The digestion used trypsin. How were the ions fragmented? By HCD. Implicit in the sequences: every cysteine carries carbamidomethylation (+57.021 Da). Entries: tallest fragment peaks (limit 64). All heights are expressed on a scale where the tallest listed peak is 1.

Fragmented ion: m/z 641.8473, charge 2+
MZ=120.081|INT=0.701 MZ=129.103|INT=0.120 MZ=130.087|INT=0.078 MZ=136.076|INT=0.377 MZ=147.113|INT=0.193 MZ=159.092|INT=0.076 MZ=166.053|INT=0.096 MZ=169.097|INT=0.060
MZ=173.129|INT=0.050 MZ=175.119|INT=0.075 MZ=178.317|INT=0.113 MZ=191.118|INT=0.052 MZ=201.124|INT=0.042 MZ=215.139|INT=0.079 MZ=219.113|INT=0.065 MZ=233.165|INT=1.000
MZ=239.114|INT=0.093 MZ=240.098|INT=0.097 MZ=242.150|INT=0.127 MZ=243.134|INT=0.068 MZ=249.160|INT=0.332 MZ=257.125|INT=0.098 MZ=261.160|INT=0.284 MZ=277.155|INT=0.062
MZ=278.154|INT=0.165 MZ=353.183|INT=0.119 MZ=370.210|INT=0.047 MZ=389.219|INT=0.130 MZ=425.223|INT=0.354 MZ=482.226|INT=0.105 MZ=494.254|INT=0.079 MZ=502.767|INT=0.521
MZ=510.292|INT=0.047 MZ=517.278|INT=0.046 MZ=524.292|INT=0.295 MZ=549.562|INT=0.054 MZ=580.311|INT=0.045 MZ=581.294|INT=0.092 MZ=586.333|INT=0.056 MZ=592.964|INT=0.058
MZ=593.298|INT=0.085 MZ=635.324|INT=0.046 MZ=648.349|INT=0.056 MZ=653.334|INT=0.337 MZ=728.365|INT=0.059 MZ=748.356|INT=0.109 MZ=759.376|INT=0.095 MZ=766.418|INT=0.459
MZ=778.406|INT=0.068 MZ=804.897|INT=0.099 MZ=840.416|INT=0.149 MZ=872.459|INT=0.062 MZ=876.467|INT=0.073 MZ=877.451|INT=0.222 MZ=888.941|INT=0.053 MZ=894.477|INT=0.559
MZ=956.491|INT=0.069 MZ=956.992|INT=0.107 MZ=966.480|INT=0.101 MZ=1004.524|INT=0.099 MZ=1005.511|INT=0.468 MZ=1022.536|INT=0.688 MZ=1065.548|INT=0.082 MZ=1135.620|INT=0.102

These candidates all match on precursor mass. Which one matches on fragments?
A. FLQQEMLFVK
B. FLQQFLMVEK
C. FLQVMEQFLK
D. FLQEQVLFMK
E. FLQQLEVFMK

Candidate E.

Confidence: 0.99
Ions assigned:
- 120.081: imm. F
- 129.103: y1-H2O
- 130.087: y1-NH3
- 147.113: y1
- 215.139: internal-LE-CO
- 233.165: a2
- 242.150: internal-LQ
- 243.134: internal-LE
- 257.125: internal-QQ
- 261.160: b2
- 278.154: y2
- 370.210: internal-LQQ
- 389.219: b3
- 425.223: y3
- 502.767: y8-H2O 2+
- 517.278: b4
- 524.292: y4
- 635.324: y5-H2O
- 653.334: y5
- 766.418: y6
- 876.467: y7-H2O
- 877.451: y7-NH3
- 894.477: y7
- 1004.524: y8-H2O
- 1005.511: y8-NH3
- 1022.536: y8
- 1135.620: y9